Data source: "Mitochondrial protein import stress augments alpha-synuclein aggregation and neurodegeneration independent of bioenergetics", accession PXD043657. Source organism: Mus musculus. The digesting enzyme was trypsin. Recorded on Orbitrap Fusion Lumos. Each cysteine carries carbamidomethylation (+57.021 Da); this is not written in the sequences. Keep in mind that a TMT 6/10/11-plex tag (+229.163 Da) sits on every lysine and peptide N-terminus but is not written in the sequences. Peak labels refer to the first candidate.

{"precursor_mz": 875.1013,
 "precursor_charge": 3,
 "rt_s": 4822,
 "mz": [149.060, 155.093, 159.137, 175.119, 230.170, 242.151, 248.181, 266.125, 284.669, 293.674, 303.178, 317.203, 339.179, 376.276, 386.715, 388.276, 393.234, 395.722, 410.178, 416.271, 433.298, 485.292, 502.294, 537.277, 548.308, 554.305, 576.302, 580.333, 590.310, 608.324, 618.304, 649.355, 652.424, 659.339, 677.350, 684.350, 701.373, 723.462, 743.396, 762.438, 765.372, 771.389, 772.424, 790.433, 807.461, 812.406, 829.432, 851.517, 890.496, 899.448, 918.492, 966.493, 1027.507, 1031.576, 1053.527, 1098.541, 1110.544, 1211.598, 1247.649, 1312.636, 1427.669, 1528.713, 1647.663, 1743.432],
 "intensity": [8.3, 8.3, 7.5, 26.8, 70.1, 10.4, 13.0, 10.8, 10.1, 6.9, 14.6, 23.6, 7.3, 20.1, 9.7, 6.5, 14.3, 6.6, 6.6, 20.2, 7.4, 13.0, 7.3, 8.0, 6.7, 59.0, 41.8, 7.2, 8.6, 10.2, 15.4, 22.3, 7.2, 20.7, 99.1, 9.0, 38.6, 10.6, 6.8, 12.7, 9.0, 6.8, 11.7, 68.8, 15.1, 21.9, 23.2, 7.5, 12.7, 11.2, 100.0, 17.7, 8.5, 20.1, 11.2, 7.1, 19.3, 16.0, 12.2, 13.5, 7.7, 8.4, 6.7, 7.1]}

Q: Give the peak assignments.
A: y1 +R 175.12 | y2 +Q 303.18 | y5 +PAM[Oxidation] 618.30 | y6 +F 765.37 | b1 +S 317.20 | b2 +V 416.27 | b3 +C 576.30 | b4 +T 677.35 | b5 +L 790.43 | b6 +Q 918.49 | b7 +I 1031.58 | b9 +TD 1247.65 | y5-CH4SO 554.31 | y6-CH4SO 701.37 | y7-CH4SO 829.43 | y8-CH4SO 966.49 | y9-CH4SO 1053.53 | y10-CH4SO 1110.54 | y11-CH4SO 1211.60 | y12-CH4SO 1312.64 | y13-CH4SO 1427.67 | y14-CH4SO 1528.71 | b4-H2O 659.34 | b5-H2O 772.42 | a2 388.28 | a3 548.31 | a4 649.36 | a5 762.44 | a6 890.50 | int(LQ) 242.15 | int(HQ) 266.13 | int(GSHQ) 410.18 | whole tag 230.17

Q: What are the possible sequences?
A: SVCTLQITDTTGSHQFPAM[Oxidation]QR (prob. 0.99)

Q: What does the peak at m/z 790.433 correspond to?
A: The identity of the m/z 790.433 peak is b5: the first 5 residues (SVCTL), charge 1+.

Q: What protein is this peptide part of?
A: GTP-binding protein Di-Ras1 (Diras1, Q91Z61), residues 53 to 73.